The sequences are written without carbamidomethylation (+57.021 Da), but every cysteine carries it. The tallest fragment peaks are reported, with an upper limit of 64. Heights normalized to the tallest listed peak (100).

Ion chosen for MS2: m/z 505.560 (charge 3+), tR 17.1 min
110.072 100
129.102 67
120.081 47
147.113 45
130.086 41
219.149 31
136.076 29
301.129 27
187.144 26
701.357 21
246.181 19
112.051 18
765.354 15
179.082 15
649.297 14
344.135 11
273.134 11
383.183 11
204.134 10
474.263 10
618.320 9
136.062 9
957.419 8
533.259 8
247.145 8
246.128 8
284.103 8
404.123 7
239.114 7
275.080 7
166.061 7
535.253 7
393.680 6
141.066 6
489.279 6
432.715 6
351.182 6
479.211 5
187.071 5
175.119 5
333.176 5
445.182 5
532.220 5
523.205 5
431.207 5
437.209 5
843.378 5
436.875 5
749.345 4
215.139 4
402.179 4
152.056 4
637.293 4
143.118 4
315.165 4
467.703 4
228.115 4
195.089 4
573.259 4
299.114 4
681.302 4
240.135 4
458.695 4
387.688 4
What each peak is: Imm-H = 110.07, y1-H2O = 129.10, y1-NH3 = 130.09, Imm-Y = 136.08, y1 = 147.11, a1 = 179.08, y2 = 246.18, b2 = 344.14, y6++ = 393.68, int. NCE = 404.12, y11+++ = 436.88, y11+++ isotope = 437.21, b3 = 445.18, y8++ = 479.21, y4 = 535.25, y5 = 649.30, y7 = 843.38, y8 = 957.42
Ranking:
#1 [Carbamyl]-YHTINGHNCEVK - 0.90
Modified residues: carbamylation on the N-terminus; Chemical formula: C63H95N21O21S; Calculated monoisotopic mass: 1513.6732 Da

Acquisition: Organism of origin: Homo sapiens. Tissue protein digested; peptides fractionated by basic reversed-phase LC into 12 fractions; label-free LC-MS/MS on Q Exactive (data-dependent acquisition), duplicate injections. Sample conditions: material: lung tissue; clinical group: lung squamous cell carcinoma tumor; method: label-free LC-MS/MS, Q Exactive, basic reversed-phase fractionation; fraction: bRPLC fraction 05. The peptides come from proteins digested with trypsin. Peptides were fragmented with HCD.